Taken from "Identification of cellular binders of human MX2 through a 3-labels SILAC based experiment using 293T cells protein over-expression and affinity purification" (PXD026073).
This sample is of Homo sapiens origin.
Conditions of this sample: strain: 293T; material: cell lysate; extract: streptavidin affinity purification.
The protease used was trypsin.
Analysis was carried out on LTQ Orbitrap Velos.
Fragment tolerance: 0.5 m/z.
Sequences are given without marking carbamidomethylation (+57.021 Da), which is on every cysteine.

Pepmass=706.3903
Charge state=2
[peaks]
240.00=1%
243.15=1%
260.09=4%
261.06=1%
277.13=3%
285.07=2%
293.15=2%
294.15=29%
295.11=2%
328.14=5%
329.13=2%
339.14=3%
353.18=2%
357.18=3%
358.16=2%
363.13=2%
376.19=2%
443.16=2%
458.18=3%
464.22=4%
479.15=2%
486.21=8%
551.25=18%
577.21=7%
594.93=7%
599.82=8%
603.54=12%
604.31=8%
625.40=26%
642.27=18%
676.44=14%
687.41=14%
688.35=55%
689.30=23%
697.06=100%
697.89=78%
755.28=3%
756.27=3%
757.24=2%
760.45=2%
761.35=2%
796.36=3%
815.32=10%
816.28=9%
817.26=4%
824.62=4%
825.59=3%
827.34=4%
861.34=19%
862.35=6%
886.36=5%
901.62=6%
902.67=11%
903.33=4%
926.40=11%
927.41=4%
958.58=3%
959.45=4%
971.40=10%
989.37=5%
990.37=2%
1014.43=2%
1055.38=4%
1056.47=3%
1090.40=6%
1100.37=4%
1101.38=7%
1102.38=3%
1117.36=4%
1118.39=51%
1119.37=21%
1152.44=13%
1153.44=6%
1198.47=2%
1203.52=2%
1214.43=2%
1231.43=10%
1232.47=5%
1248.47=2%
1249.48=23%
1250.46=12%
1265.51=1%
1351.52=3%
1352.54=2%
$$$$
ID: R(+6)PPEVFEQEIR(+6)
Chance of being right: 99%
Calculated mass: 1410.7658 Da
Explained intensity: 52%
Backbone bonds with an ion: 9 of 10
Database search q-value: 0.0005
Protein: (E3-independent) E2 ubiquitin-conjugating enzyme (UBE2O, Q9C0C9)
Protein positions: 1118-1128
Organism: Homo sapiens
Measured neutral mass: 1410.766 Da
Order not shown by the fragments: F6-E7
Peak annotations: 243.15 -> b2-NH3+, 260.09 -> b2+, 277.13 -> y2-NH3+, 294.15 -> y2+, 339.14 -> b3-H2O+, 357.18 -> b3+, 458.18 -> a4+, 486.21 -> b4+, 551.25 -> y4+, 625.40 -> y10++, 697.06 -> precursor-H2O++, 827.34 -> y6+, 861.34 -> b7+, 862.35 -> b7+ 13C, 926.40 -> y7+, 927.41 -> y7+ 13C, 971.40 -> b8-H2O+, 989.37 -> b8+, 990.37 -> b8+ 13C, 1055.38 -> y8+, 1056.47 -> y8+ 13C, 1100.37 -> b9-H2O+, 1101.38 -> b9-NH3+, 1102.38 -> b9-NH3+ 13C, 1118.39 -> b9+, 1119.37 -> b9+ 13C, 1152.44 -> y9+, 1153.44 -> y9+ 13C, 1231.43 -> b10+, 1249.48 -> y10+, 1250.46 -> y10+ 13C